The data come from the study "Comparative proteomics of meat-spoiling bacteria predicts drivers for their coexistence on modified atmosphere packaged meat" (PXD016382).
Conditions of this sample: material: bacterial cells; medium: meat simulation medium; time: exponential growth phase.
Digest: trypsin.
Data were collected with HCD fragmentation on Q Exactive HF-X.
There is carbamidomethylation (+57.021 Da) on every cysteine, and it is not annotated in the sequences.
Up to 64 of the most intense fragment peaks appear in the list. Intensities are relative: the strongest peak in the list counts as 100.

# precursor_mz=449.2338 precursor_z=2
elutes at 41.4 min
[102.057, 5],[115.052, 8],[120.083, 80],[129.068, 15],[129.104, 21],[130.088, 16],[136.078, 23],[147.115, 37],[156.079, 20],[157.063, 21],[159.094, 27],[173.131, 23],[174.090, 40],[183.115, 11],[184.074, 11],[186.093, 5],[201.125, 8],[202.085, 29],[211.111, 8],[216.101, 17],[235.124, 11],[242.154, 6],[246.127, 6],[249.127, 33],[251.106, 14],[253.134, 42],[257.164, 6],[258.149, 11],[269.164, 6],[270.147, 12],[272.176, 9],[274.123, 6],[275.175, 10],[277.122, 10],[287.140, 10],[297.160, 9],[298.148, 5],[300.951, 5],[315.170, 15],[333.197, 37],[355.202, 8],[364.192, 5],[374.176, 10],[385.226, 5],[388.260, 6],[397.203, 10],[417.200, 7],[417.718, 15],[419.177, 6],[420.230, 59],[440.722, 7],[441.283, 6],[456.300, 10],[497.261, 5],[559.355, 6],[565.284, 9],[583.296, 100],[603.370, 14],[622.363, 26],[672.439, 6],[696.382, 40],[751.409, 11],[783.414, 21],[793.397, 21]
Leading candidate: NSLYSWK, probability 99%
PTMs: none; Elemental formula: C42H60N10O12; Calculated mass: 896.4392 Da; Mass error: +15.4 ppm; Intensity explained: 52%; Bonds covered: 6 of 6; Source protein: Transcriptional regulator (CKN69_00795, A0A5F0MHI5); Observed mass: 896.453 Da; Order not shown by the fragments: none
Fragment annotation: 129.104 (y1-H2O), 130.088 (y1-NH3), 136.078 (immonium Y), 147.115 (y1), 159.094 (immonium W), 173.131 (int SL-CO), 174.090 (a2), 183.115 (int SL-H2O), 184.074 (b2-H2O), 201.125 (int SL), 202.085 (b2), 246.127 (int SW-CO), 251.106 (int YS), 274.123 (int SW), 297.160 (b3-H2O), 315.170 (b3), 333.197 (y2), 364.192 (int SLY), 420.230 (y3), 440.722 (p-NH3^2), 565.284 (y4-H2O), 583.296 (y4), 696.382 (y5), 783.414 (y6)